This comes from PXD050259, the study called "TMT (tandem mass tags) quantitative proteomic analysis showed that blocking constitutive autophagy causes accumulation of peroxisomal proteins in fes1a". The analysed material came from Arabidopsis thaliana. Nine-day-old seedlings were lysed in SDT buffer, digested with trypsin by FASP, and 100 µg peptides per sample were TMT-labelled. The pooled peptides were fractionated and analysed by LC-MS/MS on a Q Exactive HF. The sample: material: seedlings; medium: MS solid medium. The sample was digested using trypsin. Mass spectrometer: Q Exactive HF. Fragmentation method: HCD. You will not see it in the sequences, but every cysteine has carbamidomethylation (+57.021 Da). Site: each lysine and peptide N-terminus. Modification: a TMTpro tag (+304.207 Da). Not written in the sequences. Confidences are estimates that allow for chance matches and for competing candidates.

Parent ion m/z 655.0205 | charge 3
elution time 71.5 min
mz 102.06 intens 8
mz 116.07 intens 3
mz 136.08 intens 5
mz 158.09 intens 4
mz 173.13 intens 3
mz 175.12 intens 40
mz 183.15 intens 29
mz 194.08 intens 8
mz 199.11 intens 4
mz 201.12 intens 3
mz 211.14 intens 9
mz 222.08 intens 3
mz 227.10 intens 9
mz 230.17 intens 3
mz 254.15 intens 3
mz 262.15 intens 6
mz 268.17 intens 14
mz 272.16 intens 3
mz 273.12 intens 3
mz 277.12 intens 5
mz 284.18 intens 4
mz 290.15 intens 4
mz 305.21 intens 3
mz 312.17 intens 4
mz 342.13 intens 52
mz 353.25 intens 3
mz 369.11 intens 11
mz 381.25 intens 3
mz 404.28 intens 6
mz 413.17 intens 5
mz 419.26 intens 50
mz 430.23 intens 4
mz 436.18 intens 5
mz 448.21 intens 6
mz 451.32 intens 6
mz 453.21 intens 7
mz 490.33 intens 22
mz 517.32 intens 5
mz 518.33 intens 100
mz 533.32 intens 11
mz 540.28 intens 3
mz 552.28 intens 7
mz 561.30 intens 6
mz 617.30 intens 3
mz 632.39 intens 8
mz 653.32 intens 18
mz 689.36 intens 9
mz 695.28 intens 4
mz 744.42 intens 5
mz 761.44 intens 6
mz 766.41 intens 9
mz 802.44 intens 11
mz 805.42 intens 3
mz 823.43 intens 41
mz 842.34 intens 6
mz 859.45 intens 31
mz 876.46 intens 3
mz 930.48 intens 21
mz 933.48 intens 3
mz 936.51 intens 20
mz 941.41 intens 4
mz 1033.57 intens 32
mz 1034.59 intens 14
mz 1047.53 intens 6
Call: NVPEDAPLGLTVYDR (confident, 99%)
PTMs: only the fixed ones
Calculated mass: 1962.0383 Da
Error: +0.7 ppm
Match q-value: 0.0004
Neutral mass: 1962.040 Da
Order not fixed by the main ion series: P3-E4
Explained peaks: [(518.33, "b2"), (342.13, "int PED"), (419.26, "b1"), (823.43, "y7"), (175.12, "y1"), (1033.57, "y9"), (859.45, "b5"), (183.15, "int PL-CO"), (490.33, "a2"), (930.48, "b6"), (936.51, "y8"), (653.32, "y5"), (268.17, "int PLG"), (766.41, "y6"), (211.14, "int PL"), (227.10, "int PE"), (102.06, "immonium E"), (453.21, "y3"), (552.28, "y4"), (436.18, "y3-NH3"), (413.17, "int PEDA"), (744.42, "b4"), (136.08, "immonium Y"), (158.09, "y1-NH3"), (199.11, "int PE-CO"), (290.15, "y2"), (273.12, "y2-NH3"), (272.16, "int GLT"), (201.12, "int TV"), (254.15, "int GLT-H2O"), (805.42, "y7-H2O"), (381.25, "int PLGL"), (173.13, "int TV-CO"), (305.21, "intact tag")]
Likely co-fragmented peptide: VEVEDGNILQISGER (3+, m/z 654.69): y4 448.21, b2 533.32, y5 561.30, b3 632.39, y6 689.36, b4 761.44, y7 802.44, b5 876.46, b6 933.48, b7 1047.53